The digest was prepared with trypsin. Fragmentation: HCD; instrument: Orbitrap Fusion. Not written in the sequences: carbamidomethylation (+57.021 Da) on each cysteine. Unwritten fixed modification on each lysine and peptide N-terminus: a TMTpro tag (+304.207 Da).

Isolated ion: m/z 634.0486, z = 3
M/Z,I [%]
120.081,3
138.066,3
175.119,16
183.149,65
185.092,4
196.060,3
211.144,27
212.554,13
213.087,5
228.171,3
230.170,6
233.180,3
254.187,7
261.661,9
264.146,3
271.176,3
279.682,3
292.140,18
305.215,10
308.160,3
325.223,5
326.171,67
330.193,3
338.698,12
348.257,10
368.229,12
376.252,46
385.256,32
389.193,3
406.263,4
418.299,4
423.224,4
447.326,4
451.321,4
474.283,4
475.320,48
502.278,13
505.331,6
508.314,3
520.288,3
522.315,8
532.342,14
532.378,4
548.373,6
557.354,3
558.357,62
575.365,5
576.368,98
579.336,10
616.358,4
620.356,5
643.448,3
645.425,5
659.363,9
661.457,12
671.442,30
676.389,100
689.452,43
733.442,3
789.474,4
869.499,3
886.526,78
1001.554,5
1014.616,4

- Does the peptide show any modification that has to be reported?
  The answer is no.

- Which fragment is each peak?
  y1 +R = 175.119, y3 +PL = 385.256, y4 +H = 522.315, y4^2 = 261.661, y5 +G = 579.336, y6 +P = 676.389, y6^2 = 338.698, y7 +L = 789.474, y8 +P = 886.526, y9 +D = 1001.554, b1 +A = 376.252, b2 +V = 475.320, b3 +T = 576.368, b4 +I = 689.452, b7 +PLD = 1014.616, y2-NH3 = 271.176, y3-NH3 = 368.229, y6-NH3 = 659.363, y8-NH3 = 869.499, b3-H2O = 558.357, b4-H2O = 671.442, a1 = 348.257, a2 = 447.326, a3 = 548.373, a4 = 661.457, int IP-CO = 183.149, int DP-CO = 185.092, int IP = 211.144, int DP = 213.087, int PGH = 292.140, int PLD = 326.171, int PGHP = 389.193, int PLDP = 423.224, int PLPGH = 502.278, intact tag = 305.215

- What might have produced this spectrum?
  #1 AVTIPLDPLPGHPLR (very strong, 99%)